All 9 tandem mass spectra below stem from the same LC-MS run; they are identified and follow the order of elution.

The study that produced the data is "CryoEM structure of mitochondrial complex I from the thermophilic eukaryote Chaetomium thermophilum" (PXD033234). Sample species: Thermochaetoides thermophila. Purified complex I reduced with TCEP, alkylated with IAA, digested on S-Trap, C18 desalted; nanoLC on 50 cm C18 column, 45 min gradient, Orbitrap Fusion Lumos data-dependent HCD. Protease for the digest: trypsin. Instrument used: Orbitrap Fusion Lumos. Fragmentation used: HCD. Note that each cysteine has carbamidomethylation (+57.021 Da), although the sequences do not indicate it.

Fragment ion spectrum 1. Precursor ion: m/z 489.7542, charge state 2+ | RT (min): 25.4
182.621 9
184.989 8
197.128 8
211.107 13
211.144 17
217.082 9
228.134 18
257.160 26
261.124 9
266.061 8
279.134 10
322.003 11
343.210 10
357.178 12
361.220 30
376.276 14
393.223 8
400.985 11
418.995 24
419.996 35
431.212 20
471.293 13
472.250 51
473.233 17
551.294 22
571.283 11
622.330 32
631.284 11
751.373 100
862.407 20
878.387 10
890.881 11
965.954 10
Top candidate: VQEASAAFR (0.99)
Modified residues: none
Precursor mass error: +0.8 ppm
Fragment ions: 393.223 = y3 +AFR, 551.294 = y5 +SA, 622.330 = y6 +A, 751.373 = y7 +E, 228.134 = b2 +VQ, 357.178 = b3 +E, 862.407 = y8-NH3, 431.212 = y8-H2O^2+, 211.107 = b2-NH3

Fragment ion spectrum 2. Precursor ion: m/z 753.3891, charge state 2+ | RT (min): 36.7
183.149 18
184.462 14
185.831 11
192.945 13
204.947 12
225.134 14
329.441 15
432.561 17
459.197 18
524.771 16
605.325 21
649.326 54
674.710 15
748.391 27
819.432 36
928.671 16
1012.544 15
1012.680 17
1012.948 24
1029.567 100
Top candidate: ASGGGFPIAVGGSSSVR (0.90)
Modified residues: none
Precursor mass error: +0.2 ppm
Fragment ions: 649.326 = y7, 748.391 = y8 +V, 819.432 = y9 +A, 1029.567 = y11 +PI, 1012.544 = y11-NH3, 459.197 = b6-H2O

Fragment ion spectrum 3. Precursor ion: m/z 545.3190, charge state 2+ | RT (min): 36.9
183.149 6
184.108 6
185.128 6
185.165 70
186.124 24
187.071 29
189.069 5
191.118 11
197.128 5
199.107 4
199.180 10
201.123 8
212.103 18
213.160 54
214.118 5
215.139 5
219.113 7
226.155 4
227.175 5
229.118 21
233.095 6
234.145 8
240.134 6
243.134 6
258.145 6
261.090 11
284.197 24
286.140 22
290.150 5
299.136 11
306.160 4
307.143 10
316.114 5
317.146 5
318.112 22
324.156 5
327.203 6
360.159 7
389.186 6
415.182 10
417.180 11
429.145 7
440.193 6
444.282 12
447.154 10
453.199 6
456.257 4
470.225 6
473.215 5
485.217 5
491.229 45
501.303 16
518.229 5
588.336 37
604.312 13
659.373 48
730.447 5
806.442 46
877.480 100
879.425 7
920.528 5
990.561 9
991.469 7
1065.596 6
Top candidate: VLAFASGPISK (0.99)
Modified residues: none
Precursor mass error: +0.4 ppm
Fragment ions: 234.145 = y2 +SK, 444.282 = y4 +PI, 501.303 = y5 +G, 588.336 = y6 +S, 659.373 = y7 +A, 806.442 = y8 +F, 877.480 = y9 +A, 990.561 = y10 +L, 213.160 = b2 +VL, 284.197 = b3 +A, 185.165 = a2, 185.128 = internal LA, 191.118 = internal AF-CO, 201.123 = internal IS, 219.113 = internal AF, 290.150 = internal AFA

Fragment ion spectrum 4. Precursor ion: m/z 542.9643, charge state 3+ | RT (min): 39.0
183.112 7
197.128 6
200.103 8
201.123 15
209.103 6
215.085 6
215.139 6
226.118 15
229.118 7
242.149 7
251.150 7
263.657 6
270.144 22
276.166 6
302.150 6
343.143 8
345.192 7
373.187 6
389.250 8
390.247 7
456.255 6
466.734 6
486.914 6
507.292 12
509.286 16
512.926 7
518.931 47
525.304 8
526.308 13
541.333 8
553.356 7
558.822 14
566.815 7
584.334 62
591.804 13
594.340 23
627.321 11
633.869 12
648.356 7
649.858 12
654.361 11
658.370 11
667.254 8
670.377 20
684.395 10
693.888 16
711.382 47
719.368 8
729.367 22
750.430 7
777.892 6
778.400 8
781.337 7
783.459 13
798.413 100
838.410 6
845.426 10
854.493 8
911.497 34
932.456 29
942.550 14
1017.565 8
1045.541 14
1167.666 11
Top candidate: AGMTVPQFIEHLRK (0.90)
Modified residues: none
Precursor mass error: -0.1 ppm
Fragment ions: 553.356 = y4, 942.550 = y7 +FIE, 1167.666 = y9 +PQ, 584.334 = y9^2+, 633.869 = y10^2+ +V, 684.395 = y11^2+ +T, 343.143 = b4-H2O

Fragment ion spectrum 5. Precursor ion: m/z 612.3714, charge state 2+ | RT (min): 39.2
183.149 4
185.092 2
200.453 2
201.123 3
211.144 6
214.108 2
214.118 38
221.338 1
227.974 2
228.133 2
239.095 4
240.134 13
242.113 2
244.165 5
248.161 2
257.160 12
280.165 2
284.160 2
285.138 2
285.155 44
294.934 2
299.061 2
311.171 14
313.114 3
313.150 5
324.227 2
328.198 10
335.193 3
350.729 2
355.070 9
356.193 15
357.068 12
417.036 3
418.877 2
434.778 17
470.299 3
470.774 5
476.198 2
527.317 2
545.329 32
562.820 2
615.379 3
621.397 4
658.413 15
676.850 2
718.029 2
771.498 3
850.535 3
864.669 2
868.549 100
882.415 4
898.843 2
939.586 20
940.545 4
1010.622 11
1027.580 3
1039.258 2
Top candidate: AAAAAPILPLSTK (0.99)
Modified residues: none
Precursor mass error: -0.2 ppm
Fragment ions: 248.161 = y2 +TK, 335.193 = y3 +S, 545.329 = y5 +PL, 658.413 = y6 +L, 771.498 = y7 +I, 868.549 = y8 +P, 434.778 = y8^2+, 939.586 = y9 +A, 470.299 = y9^2+, 1010.622 = y10 +A, 214.118 = b3 +AAA, 285.155 = b4 +A, 356.193 = b5 +A, 527.317 = y5-H2O, 850.535 = y8-H2O, 257.160 = a4, 328.198 = a5, 183.149 = internal PI-CO, 201.123 = internal LS, 211.144 = internal PI, 240.134 = internal AAP, 311.171 = internal AAAP, 324.227 = internal PIL, 621.397 = internal PILPLS

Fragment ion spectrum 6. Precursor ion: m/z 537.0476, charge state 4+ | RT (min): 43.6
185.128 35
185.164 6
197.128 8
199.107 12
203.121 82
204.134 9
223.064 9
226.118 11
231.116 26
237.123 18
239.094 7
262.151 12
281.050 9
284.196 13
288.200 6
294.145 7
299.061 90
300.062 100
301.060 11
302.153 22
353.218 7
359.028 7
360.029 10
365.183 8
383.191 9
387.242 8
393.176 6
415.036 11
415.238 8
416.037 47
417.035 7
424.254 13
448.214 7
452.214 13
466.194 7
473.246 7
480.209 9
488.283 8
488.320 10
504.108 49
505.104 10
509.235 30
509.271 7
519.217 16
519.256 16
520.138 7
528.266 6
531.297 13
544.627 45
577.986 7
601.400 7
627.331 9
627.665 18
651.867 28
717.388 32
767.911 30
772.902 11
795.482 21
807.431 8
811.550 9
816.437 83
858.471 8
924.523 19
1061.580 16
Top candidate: MVALVPTMGALHEGHLSLIR (0.99)
Modified residues: none
Precursor mass error: +0.7 ppm
Fragment ions: 288.200 = y2 +IR, 488.320 = y4 +SL, 601.400 = y5 +L, 795.482 = y7 +GH, 924.523 = y8 +E, 1061.580 = y9 +H, 531.297 = y9^2+, 651.867 = y12^2+ +GAL, 717.388 = y13^2+ +M, 767.911 = y14^2+ +T, 816.437 = y15^2+ +P, 544.627 = y15^3+, 231.116 = b2 +MV, 302.153 = b3 +A, 415.238 = b4 +L, 807.431 = y15-H2O^2+, 203.121 = a2, 387.242 = a4, 284.196 = internal VAL

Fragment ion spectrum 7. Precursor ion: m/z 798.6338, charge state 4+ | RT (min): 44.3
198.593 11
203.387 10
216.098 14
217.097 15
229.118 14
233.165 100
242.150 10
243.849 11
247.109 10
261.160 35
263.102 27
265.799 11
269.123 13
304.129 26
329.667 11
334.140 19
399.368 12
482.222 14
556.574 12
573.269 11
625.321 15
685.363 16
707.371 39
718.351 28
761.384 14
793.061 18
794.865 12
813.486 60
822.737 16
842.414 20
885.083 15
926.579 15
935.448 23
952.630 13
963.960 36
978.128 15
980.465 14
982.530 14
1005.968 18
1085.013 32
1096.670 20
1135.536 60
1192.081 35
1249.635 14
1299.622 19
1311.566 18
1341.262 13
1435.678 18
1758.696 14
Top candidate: FIFDANTLTSADYEGRDDASIKEGEWLK (0.90)
Modified residues: none
Precursor mass error: -1.1 ppm
Fragment ions: 761.384 = y6, 1005.968 = y17^2+, 1085.013 = y19^2+ +SA, 1135.536 = y20^2+ +T, 1192.081 = y21^2+ +L, 1299.622 = y23^2+ +NT, 261.160 = b2 +FI, 978.128 = b26^3+, 233.165 = a2, 334.140 = internal FDA

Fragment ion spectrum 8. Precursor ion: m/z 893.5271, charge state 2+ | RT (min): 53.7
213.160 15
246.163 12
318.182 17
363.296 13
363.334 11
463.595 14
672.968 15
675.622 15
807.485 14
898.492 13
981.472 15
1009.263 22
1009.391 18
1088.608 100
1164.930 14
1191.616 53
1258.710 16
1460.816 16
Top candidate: LVLTTAVPLNELFLSR (0.90)
Modified residues: none
Precursor mass error: -0.2 ppm
Fragment ions: 1088.608 = y9, 1258.710 = y11 +AV, 1460.816 = y13 +TT, 213.160 = b2 +LV

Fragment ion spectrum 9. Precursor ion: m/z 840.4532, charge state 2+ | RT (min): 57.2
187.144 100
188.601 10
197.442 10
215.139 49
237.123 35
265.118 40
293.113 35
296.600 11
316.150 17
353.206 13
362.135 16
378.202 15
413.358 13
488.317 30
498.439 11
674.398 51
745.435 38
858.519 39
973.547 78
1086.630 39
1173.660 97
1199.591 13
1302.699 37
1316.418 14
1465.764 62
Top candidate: TIYESLDLAWSLLR (0.99)
Modified residues: none
Precursor mass error: -0.7 ppm
Fragment ions: 488.317 = y4, 674.398 = y5 +W, 745.435 = y6 +A, 858.519 = y7 +L, 973.547 = y8 +D, 1086.630 = y9 +L, 1173.660 = y10 +S, 1302.699 = y11 +E, 1465.764 = y12 +Y, 215.139 = b2 +TI, 378.202 = b3 +Y, 187.144 = a2, 265.118 = internal YE-CO, 293.113 = internal YE, 316.150 = internal SLD